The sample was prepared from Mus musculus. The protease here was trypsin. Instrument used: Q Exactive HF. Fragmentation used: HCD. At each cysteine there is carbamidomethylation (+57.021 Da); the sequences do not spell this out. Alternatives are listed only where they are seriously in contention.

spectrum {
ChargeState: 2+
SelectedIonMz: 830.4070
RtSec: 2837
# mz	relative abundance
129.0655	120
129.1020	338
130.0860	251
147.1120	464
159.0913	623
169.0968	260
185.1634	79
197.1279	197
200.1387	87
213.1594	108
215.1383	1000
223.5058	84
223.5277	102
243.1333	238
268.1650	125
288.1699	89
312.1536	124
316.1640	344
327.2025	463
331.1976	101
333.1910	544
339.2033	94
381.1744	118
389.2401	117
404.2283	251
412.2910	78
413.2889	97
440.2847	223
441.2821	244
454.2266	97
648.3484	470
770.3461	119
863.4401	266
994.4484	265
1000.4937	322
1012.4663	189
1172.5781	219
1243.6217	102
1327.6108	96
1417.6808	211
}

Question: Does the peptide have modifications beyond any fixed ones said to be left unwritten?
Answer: Nope.

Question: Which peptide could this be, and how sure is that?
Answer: EISSATAHSQPFAWK (confidence 0.99)

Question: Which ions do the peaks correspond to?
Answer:
y1-H2O 129.1020
y1-NH3 130.0860
y1 147.1120
imm W 159.0913
a2 215.1383
b2 243.1333
b3-H2O 312.1536
y2-NH3 316.1640
y2 333.1910
y3 404.2283
y5 648.3484
y7 863.4401
b10-H2O 994.4484
y8 1000.4937
b10 1012.4663
y10 1172.5781
y11 1243.6217
b13 1327.6108
y13 1417.6808

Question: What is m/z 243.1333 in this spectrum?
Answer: Peak m/z 243.1333 -> b2: the first 2 residues (EI), charge 1+.

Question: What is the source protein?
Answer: Gem (Nuclear organelle) associated protein 4 (Gemin4, Q6P6L6), residues 52 to 66.

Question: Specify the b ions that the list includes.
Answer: b2, b10 and b13.